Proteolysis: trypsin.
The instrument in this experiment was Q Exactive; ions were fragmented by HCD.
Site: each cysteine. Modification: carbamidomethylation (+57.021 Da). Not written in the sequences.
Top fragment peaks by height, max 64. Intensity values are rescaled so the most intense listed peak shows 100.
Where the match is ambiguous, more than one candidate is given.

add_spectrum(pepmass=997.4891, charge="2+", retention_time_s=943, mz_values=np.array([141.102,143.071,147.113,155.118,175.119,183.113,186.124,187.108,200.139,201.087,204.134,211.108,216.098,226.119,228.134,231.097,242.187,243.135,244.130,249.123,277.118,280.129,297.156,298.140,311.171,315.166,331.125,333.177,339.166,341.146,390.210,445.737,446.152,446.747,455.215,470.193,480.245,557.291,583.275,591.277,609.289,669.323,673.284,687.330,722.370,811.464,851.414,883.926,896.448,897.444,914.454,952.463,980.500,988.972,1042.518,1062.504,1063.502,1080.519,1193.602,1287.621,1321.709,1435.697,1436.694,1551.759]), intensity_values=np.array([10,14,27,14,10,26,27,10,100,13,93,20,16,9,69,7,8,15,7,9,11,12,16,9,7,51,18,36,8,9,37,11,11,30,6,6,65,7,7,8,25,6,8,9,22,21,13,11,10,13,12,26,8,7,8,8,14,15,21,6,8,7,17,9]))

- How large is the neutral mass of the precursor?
  1992.964 Da; that is (m/z − 1.00728) times 2.

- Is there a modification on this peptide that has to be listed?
  None.

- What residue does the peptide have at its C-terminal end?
  Lysine, written K.

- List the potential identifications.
  NLSQDDKLQTELEFEGK
Posterior probability: 0.99

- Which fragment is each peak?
  y1 147.113 | y2-H2O 186.124 | y2-NH3 187.108 | a2 200.139 | y2 204.134 | b2-NH3 211.108 | SQ internal 216.098 | b2 228.134 | TE internal 231.097 | KL internal 242.187 | EL internal 243.135 | DK internal 244.130 | EF-CO internal 249.123 | EF internal 277.118 | b3-H2O 297.156 | b3-NH3 298.140 | b3 315.166 | SQD internal 331.125 | y3 333.177 | SQDD internal 446.152 | y4 480.245 | y5-H2O 591.277 | y5 609.289 | b6 673.284 | y6 722.370 | y7 851.414 | y15 2+ 883.926 | b8-H2O 896.448 | b8 914.454 | y8 952.463 | precursor-NH3 2+ 988.972 | b9 1042.518 | y9-H2O 1062.504 | y9-NH3 1063.502 | y9 1080.519 | y10 1193.602 | y11 1321.709 | y13 1551.759

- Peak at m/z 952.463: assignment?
  The ion y8 accounts for m/z 952.463: the last 8 residues (TELEFEGK), charge 1+.

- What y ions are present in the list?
  y1, y2, y3, y4, y5, y6, y7, y8, y9, y10, y11, y13 and y15.

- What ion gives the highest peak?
  m/z 200.139 is a2: the first 2 residues (NL), charge 1+, minus CO.

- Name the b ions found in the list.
  b2, b3, b6, b8 and b9.